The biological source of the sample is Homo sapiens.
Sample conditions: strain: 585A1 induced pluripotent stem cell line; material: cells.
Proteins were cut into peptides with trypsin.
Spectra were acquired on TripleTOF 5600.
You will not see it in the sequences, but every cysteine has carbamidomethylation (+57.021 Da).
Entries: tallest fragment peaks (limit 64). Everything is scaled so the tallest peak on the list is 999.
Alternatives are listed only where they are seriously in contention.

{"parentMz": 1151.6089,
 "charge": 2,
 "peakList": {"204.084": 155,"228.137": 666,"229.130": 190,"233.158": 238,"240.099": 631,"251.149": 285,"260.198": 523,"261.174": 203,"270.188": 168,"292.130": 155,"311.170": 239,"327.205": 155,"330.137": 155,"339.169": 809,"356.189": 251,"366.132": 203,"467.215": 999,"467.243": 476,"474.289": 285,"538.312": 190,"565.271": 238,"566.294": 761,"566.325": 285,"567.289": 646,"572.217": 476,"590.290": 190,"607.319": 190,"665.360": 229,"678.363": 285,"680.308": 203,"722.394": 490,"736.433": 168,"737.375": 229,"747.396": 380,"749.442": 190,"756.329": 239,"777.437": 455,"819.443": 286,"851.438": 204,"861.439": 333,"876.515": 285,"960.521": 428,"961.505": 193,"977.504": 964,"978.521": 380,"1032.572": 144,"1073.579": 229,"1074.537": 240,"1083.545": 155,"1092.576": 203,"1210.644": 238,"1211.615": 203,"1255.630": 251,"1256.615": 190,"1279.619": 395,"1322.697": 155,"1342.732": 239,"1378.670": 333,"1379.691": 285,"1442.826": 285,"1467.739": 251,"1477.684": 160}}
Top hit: [-17.0265]-QQVQVVGLQEHLVNSADDVIK, probability 99%
PTMs: cyclisation to pyroglutamate on the N-terminus; Molecular formula: C100H164N28O34; Monoisotopic mass: 2301.1965 Da; Bond coverage: 13 of 20; Protein: Kinesin-like protein KIF2C (KIF2C, Q99661); Protein positions: 427-447; Organism: Homo sapiens; Measured neutral mass: 2301.203 Da
Interpreted peaks: 339.169 is b3+ | 566.294 is b5+ | 240.099 is b2+ | 260.198 is y2+ | 722.394 is b7+ | 747.396 is y7+ | 861.439 is y8+ | 819.443 is y15++ | 474.289 is y4+ | 1467.739 is y13+ | 1074.537 is b10-H2O+ | 311.170 is a3+ | 1342.732 is b12+ | 1210.644 is y11+ | 1073.579 is y10+ | 665.360 is b6+ | 1092.576 is b10+ | 1211.615 is b11-H2O+ | 327.205 is internal-VQV